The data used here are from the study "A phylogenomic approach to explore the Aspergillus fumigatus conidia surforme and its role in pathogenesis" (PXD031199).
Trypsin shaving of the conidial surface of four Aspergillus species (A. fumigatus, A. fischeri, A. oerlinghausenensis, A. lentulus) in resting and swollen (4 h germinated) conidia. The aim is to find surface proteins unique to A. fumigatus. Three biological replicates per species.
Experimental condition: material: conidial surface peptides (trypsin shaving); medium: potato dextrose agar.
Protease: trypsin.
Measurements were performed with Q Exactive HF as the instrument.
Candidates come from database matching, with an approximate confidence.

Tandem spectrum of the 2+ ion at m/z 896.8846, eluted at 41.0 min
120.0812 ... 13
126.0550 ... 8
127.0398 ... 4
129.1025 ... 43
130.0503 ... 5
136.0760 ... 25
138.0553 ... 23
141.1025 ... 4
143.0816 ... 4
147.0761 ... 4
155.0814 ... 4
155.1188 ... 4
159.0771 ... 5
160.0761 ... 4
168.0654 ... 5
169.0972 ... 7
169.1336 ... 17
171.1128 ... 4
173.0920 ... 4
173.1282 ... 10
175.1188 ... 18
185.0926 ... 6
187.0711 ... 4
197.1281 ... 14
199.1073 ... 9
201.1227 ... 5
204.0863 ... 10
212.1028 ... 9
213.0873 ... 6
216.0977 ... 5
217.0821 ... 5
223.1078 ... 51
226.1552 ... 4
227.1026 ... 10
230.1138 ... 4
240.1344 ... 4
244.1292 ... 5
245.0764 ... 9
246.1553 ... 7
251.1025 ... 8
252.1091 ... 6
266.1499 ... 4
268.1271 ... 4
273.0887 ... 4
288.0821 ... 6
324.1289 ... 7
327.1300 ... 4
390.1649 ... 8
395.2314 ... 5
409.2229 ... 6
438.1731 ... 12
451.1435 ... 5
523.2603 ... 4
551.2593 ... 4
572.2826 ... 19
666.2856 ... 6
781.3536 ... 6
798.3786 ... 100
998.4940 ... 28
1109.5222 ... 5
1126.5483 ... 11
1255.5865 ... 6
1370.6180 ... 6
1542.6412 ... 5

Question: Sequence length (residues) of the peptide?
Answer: Peptide length = 15 residues.

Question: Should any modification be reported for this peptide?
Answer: No reportable modification.

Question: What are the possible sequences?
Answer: SYGDDEQTVPEYYAR
How sure: high, 99%
Close rivals: -

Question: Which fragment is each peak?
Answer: y6 798.3786, a2 223.1078, y8 998.4940, Imm-Y 136.0760, y4 572.2826, y1 175.1188, int. VP-28 169.1336, int. VP 197.1281, y9 1126.5483, int. PE 227.1026, int. TV-28 173.1282, int. QT-18 212.1028, int. DE 245.0764, int. PE-28 199.1073, b2 251.1025, int. PEY 390.1649, y2 246.1553, int. GDD 288.0821, y6-17 781.3536, y10 1255.5865, y3 409.2229, y11 1370.6180, int. TV 201.1227, y9-17 1109.5222, int. YGDD 451.1435, int. DE-28 217.0821, int. QT 230.1138

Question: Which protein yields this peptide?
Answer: Tripeptidyl-peptidase sed4 (sed4, Q4WQU0, Aspergillus fumigatus), residues 339 to 353 (not unique: other genes encoding it, 7).

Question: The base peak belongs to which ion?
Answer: The identity of the m/z 798.3786 peak is y6: the last 6 residues (PEYYAR), charge 1+.

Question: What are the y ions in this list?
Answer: y1, y2, y3, y4, y6, y8, y9, y10 and y11.